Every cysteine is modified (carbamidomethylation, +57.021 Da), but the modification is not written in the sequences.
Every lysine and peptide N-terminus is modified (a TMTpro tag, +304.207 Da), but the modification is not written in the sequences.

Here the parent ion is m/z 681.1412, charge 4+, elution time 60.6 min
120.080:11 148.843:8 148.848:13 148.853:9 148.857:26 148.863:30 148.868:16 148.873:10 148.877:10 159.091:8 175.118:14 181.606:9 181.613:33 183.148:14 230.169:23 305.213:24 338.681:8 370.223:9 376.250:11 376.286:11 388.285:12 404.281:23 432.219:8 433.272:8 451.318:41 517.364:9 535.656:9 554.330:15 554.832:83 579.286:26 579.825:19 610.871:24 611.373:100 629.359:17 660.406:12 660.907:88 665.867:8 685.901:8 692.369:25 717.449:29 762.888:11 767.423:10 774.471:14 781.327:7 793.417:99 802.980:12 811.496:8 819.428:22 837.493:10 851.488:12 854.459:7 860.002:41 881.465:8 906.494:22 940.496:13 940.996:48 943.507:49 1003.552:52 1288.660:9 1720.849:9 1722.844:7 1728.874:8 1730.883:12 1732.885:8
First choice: AENGKLVINGNPITIFQER
Confidence in the match: 99%
Modified residues: only the fixed ones
Error: -4.2 ppm
Share of listed intensity explained: 50%
Bond coverage: 14 of 18
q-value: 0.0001
Source protein: Glyceraldehyde-3-phosphate dehydrogenase (GAPDH, P04406)
Location: 62-80
Taxon: Homo sapiens
Neutral mass: 2720.536 Da
Ions assigned: 175.118 = y1, 432.219 = y3, 579.286 = y4, 692.369 = y5, 793.417 = y6, 906.494 = y7, 1003.552 = y8, 1288.660 = y11, 376.250 = b1, 554.832 = b5(2+), 611.373 = b6(2+), 660.907 = b7(2+), 717.449 = b8(2+), 774.471 = b9(2+), 802.980 = b10(2+), 860.002 = b11(2+), 851.488 = b11-NH3(2+), 120.080 = immonium F, 305.213 = intact tag

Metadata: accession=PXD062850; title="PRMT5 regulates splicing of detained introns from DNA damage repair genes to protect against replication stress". The sample was taken from Homo sapiens. Experimental condition: material: Merkel cell carcinoma cells. Digestion of the proteins employed trypsin. Run on Orbitrap Eclipse, fragmented with HCD.